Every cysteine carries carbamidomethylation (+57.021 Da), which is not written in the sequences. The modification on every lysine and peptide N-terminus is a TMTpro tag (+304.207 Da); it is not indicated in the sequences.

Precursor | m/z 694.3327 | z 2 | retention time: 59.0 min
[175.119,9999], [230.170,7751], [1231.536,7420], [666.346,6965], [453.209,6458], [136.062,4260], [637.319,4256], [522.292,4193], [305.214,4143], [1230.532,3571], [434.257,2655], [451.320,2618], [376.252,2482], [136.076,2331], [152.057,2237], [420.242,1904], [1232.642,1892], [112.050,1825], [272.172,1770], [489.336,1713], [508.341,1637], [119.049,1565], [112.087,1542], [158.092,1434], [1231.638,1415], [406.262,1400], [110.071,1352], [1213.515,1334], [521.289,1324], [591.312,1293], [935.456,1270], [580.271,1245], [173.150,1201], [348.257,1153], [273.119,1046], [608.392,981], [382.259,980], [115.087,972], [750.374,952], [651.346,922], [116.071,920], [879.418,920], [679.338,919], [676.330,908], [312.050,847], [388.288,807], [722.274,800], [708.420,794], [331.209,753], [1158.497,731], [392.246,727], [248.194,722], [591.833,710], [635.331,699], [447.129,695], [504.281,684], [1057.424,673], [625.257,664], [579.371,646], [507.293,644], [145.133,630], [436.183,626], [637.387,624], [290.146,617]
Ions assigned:
| m/z | ion |
|---|---|
| 175.119 | y1 +R |
| 290.146 | y2 +D |
| 453.209 | y3 +Y |
| 625.257 | y5 +GD |
| 376.252 | b1 +A |
| 489.336 | b2 +L |
| 935.456 | b6 |
| 158.092 | y1-NH3 |
| 273.119 | y2-NH3 |
| 436.183 | y3-NH3 |
| 722.274 | y6-NH3 |
| 348.257 | a1 |
| 447.129 | internal CNGD |
| 112.087 | imm. R-NH3 |
| 136.076 | imm. Y |
| 305.214 | cleaved tag |
Candidates:
1. ALCNGDYDR 99%
Elemental formula: C51[13C]7H91N15[15N]2O20S; Theoretical neutral mass: 1386.6523 Da; Error: -1.0 ppm; Bond coverage: 6 of 8; Precursor neutral mass: 1386.651 Da

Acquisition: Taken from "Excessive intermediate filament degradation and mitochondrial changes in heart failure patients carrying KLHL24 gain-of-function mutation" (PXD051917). This sample is of Homo sapiens origin. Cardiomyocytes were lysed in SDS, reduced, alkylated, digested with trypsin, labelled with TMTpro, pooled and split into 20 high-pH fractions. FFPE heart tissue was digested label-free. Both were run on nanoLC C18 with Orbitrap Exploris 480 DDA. Cleaved with trypsin. MS2 spectra: HCD, acquired on Orbitrap Exploris 480.